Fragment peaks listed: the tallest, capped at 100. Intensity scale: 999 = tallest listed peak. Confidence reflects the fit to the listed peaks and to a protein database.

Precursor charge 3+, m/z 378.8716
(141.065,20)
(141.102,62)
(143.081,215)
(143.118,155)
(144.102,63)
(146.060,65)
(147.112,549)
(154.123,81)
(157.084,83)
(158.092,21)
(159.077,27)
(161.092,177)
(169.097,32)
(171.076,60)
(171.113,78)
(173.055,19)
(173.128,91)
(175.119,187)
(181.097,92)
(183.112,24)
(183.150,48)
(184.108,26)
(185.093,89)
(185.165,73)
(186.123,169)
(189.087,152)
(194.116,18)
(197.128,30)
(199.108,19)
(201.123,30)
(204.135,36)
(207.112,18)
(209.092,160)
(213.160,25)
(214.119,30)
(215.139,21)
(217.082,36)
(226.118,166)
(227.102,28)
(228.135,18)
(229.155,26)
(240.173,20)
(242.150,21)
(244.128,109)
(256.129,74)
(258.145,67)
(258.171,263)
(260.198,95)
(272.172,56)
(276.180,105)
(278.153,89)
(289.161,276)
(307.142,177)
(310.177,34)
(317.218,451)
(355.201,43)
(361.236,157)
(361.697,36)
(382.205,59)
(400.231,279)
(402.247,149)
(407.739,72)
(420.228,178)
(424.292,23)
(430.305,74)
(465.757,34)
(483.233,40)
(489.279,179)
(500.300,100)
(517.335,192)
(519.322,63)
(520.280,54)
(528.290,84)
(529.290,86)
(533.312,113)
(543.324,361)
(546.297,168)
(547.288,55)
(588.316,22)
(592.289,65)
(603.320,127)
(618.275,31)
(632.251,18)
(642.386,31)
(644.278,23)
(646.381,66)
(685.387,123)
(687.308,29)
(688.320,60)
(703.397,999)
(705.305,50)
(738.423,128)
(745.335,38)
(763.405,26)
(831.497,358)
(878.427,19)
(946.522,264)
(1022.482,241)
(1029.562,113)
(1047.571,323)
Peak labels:
y7: 703.397
y1: 147.112
y3: 317.218
y8: 831.497
y10: 1047.571
y9: 946.522
y5: 517.335
a2: 161.092
b2: 189.087
y7-H2O: 685.387
y10-H2O: 1029.562
y5-NH3: 500.300
y2: 260.198
y4: 430.305
y8-NH3++: 407.739
int SLG: 258.145
y6: 646.381
b2-H2O: 171.076
b7: 705.305
b6: 618.275
Shortlist:
1) STDKGESLGIK | 99%
Bonds covered: 10 of 10; Source protein: Cysteine and glycine-rich protein 1 (CSRP1, P21291); Location: 81-91; Organism: Homo sapiens; Neutral mass: 1133.593 Da; Order not shown by the fragments: none

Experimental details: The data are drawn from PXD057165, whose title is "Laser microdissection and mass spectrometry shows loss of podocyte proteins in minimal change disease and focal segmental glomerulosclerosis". Source organism: Homo sapiens. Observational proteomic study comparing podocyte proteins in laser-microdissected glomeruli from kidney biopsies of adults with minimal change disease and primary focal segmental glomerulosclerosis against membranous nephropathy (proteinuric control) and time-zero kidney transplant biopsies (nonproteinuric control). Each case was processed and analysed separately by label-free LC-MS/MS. Sample conditions: material: kidney glomeruli (laser-microdissected, FFPE biopsy); clinical group: control (time zero kidney transplant). enzyme=trypsin. Note that the instrument was Q Exactive.